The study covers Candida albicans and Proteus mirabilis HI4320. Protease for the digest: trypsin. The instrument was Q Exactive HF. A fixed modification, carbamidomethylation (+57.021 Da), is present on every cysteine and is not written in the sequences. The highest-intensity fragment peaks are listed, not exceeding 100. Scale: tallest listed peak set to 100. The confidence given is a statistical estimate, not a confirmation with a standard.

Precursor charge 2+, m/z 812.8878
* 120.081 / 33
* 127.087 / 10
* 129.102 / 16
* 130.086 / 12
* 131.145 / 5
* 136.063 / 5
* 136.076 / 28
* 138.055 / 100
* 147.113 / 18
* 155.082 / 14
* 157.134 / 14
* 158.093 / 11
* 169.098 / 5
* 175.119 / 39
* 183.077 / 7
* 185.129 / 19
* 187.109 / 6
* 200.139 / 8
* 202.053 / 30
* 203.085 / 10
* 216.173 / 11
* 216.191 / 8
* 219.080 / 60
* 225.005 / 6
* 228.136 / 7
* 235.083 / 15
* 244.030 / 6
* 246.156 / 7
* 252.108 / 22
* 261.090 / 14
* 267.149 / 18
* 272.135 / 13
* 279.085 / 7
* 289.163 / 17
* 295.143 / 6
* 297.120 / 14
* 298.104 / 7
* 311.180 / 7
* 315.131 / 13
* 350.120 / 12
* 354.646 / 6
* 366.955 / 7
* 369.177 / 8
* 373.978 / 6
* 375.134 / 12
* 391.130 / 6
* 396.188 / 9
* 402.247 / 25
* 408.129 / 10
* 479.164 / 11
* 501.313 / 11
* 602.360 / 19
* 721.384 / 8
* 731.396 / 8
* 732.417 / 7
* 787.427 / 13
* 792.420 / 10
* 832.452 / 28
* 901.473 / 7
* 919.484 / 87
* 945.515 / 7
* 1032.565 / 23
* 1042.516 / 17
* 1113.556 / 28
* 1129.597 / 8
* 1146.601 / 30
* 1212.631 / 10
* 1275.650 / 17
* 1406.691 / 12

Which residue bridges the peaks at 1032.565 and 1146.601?
The residue mass of asparagine (N) is 114.043, which matches the gap of 114.036.

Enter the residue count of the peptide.
Residues: 14.

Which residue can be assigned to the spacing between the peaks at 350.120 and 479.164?
The distance between the peaks is 129.044, which fits the residue mass of glutamate (E), 129.043.

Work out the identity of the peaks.
b_2-CH4SO (155.082); y_1-NH3 (158.093); y_1 (175.119); b_2 (219.080); y_2-NH3 (272.135); y_2 (289.163); b_3 (350.120); int MEN (375.134); y_3 (402.247); b_4 (479.164); y_4 (501.313); y_5 (602.360); y_6 (731.396); y_7 (832.452); y_8-H2O (901.473); y_8 (919.484); y_9 (1032.565); y_10-NH3 (1129.597); y_10 (1146.601); y_11 (1275.650); y_12 (1406.691)

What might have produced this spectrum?
AM(+15.99)MENLSTETVINR
Reliability: secure

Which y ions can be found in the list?
y1, y2, y3, y4, y5, y6, y7, y8, y9, y10, y11 and y12.

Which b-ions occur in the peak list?
b2, b3 and b4.